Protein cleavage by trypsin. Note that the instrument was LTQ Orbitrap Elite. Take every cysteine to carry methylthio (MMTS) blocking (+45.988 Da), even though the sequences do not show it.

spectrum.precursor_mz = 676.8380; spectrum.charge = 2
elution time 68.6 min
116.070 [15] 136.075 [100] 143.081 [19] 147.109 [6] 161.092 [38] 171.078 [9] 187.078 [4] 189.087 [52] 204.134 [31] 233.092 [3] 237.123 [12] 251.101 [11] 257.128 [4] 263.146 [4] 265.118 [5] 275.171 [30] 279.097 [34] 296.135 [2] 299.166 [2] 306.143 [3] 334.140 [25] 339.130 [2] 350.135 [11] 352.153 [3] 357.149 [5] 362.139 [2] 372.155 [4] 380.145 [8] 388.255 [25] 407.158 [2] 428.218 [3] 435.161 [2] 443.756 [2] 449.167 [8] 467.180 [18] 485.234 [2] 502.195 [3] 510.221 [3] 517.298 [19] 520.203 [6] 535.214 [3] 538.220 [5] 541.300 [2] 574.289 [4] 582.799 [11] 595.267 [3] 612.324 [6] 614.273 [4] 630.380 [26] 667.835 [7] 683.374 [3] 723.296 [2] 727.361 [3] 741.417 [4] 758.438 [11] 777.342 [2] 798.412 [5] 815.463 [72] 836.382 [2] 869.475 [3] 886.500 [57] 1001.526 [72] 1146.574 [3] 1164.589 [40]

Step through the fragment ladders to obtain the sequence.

Precursor at m/z 676.8380 and 2+, hence neutral mass 1351.661 Da.

Stepping through the y ions from the C-terminus, beginning from water plus a proton (19.018):
y2 204.134: +185.116 = tentatively G + K, order unknown
y3 275.171: +71.037 = A
y4 388.255: +113.084 = L/I
y5 517.298: +129.043 = E
y6 630.380: +113.082 = L/I
y7 758.438: +128.058 = Q
y8 815.463: +57.025 = G
y9 886.500: +71.037 = A
y10 1001.526: +115.026 = D
y11 1164.589: +163.063 = Y
Interval from the last y ion to the full peptide (MH+): 188.08 = tentatively G + M, or S + T, order unknown

b fragments, read from the N-terminus, starting with one proton (1.007):
b2 189.087: +188.080 = tentatively G + M, or S + T, order unknown
b3 352.153: +163.066 = Y
b4 467.180: +115.027 = D
b5 538.220: +71.040 = A
b7 723.296: +185.076 = tentatively A + N, or G + Q, order unknown
b8 836.382: +113.086 = L/I

Partial sequence: [gap 188.080]YDAGQLELA[gap 185.116]. L is written for L/I.

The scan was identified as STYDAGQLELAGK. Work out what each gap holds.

188.080: ST, 188.080 by calculation
185.116: GK, 185.116 by calculation
The whole peptide comes to 1351.662 Da, against 1351.661 measured.

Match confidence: high, 99%
Peak labels: y2 204.134 | y3 275.171 | y4 388.255 | y5 517.298 | y6 630.380 | y7 758.438 | y8 815.463 | y9 886.500 | y9(2+) 443.756 | y10 1001.526 | y11 1164.589 | y11(2+) 582.799 | b2 189.087 | b3 352.153 | b4 467.180 | b5 538.220 | b7 723.296 | b8 836.382 | y7-NH3 741.417 | y9-NH3 869.475 | y11-H2O 1146.574 | y11-NH3(2+) 574.289 | b2-H2O 171.078 | b3-H2O 334.140 | b4-H2O 449.167 | b5-H2O 520.203 | a2 161.092 | a5 510.221 | p-H2O(2+) 667.835 | int(TY-CO) 237.123 | int(YD-CO) 251.101 | int(TY) 265.118 | int(YD) 279.097 | int(YDA) 350.135 | int(DAGQ) 372.155 | int(TYD) 380.145 | int(YDAG) 407.158 | immonium Y 136.075